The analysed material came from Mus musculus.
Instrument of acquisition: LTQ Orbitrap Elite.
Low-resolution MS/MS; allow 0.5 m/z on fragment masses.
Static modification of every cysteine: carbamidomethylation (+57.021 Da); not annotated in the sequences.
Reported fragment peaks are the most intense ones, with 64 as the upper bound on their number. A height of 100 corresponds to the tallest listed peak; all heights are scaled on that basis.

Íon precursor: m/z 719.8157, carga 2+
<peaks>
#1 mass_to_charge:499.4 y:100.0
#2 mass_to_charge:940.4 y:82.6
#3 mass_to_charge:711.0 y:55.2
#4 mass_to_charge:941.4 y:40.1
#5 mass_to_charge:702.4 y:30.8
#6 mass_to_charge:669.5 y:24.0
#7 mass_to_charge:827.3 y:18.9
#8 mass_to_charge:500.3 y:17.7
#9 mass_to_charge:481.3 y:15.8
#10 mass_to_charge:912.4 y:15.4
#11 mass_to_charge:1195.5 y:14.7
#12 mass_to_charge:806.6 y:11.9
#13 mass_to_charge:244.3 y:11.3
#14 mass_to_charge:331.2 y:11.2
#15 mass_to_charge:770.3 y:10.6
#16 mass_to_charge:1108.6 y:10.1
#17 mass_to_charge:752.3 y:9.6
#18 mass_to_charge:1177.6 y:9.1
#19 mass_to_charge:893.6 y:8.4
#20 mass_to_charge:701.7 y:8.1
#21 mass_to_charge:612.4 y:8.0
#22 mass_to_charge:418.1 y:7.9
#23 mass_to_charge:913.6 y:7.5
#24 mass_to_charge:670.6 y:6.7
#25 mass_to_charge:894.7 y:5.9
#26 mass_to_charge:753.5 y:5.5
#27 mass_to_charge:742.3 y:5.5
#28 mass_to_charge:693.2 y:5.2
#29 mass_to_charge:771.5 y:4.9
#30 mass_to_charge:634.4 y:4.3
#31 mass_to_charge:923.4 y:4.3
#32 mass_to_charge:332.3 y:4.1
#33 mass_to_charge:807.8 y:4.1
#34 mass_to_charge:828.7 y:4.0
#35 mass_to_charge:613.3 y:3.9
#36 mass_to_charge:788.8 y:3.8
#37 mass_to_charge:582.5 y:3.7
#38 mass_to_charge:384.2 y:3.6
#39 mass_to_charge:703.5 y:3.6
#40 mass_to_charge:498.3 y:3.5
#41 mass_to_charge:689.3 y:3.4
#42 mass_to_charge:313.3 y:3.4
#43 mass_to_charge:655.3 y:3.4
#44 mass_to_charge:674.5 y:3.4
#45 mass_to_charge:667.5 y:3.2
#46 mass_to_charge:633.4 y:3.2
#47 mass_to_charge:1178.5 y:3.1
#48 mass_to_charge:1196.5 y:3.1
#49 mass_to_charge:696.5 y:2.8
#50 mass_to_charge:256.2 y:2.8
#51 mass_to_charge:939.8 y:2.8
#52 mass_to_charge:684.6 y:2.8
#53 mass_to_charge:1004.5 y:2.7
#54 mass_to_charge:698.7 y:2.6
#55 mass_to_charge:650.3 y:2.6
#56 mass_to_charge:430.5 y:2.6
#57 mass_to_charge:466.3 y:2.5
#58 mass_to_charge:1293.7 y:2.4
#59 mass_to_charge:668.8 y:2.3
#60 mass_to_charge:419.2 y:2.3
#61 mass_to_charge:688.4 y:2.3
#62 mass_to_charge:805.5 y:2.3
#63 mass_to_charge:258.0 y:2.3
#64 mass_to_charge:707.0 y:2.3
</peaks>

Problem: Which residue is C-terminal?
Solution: Lysine, i.e. K.

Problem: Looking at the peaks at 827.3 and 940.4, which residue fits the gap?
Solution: gap=113.1; residue=leucine or isoleucine (L/I); residue mass=113.1

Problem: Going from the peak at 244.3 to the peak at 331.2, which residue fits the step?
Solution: Observed 86.9, residue mass 87.0, matched to serine (S).

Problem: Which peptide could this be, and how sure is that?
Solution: {"[Ammonia-loss]-CNCQSHGIPASPK": "99%"}

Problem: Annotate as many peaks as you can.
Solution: 244.3 [y2], 313.3 [y3-H2O], 331.2 [y3], 418.1 [b3], 419.2 [b3 isotope], 481.3 [y5-H2O], 499.4 [y5], 500.3 [y5 isotope], 612.4 [y6], 613.3 [y6 isotope], 669.5 [y7], 670.6 [y7 isotope], 711.0 [precursor-H2O++], 742.3 [a6], 752.3 [b6-H2O], 753.5 [b6-H2O isotope], 770.3 [b6], 771.5 [b6 isotope], 806.6 [y8], 827.3 [b7], 893.6 [y9], 894.7 [y9 isotope], 912.4 [a8], 923.4 [b8-NH3], 940.4 [b8], 941.4 [b8 isotope], 1004.5 [y10-NH3], 1108.6 [b10], 1177.6 [b11-H2O], 1195.5 [b11], 1196.5 [b11 isotope]

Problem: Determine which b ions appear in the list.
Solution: b3, b6, b7, b8, b10 and b11.

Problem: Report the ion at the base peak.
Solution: The ion at m/z 499.4 is y5, corresponding to the last 5 residues (PASPK), charge 1+.

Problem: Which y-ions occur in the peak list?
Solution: y2, y3, y5, y6, y7, y8 and y9.